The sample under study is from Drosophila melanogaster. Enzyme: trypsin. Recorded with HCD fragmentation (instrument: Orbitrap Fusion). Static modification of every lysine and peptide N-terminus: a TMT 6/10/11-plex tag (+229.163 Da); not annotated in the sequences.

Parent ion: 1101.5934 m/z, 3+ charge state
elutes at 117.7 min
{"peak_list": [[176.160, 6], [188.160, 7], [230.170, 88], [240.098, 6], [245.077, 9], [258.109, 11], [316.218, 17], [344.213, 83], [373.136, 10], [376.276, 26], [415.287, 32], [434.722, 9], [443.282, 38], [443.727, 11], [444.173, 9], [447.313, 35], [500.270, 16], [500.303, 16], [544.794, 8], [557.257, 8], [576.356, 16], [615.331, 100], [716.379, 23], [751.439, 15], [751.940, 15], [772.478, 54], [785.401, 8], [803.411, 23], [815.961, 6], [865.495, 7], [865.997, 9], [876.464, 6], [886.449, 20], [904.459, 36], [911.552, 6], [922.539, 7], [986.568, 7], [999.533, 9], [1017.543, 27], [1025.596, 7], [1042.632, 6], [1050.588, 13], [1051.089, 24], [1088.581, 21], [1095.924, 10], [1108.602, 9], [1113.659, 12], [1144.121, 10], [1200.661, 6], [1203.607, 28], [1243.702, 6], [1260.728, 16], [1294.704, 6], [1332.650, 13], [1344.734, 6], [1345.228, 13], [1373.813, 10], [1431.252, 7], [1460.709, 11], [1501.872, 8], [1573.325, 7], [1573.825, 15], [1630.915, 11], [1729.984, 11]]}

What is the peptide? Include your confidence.
NVGDTSTLADEQIVEQLFANRPVEAK 0.99

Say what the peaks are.
230.170,tag ion
240.098,int EQ-H2O
245.077,int DE
258.109,int EQ
316.218,a1
344.213,b1
373.136,int DEQ
376.276,y1
415.287,a2
443.282,b2
444.173,int ADEQ
447.313,y2
500.303,b3
576.356,y3
615.331,b4
716.379,b5
751.439,y11^2
751.940,y11^2+i
772.478,y5
785.401,b6-H2O
803.411,b6
815.961,y12^2
865.495,y13^2
865.997,y13^2+i
876.464,a7
886.449,b7-H2O
904.459,b7
911.552,y6-NH3
999.533,b8-H2O
1017.543,b8
1025.596,y7-NH3
1050.588,y16^2
1051.089,y16^2+i
1088.581,b9
1095.924,prec-NH3^3
1113.659,y8
1203.607,b10
1243.702,y9-NH3
1260.728,y9
1332.650,b11
1344.734,y22^2
1345.228,y22^2+i
1373.813,y10
1460.709,b12
1501.872,y11
1630.915,y12
1729.984,y13

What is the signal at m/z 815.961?
The ion y12^2 accounts for m/z 815.961: the last 12 residues (EQLFANRPVEAK), charge 2+.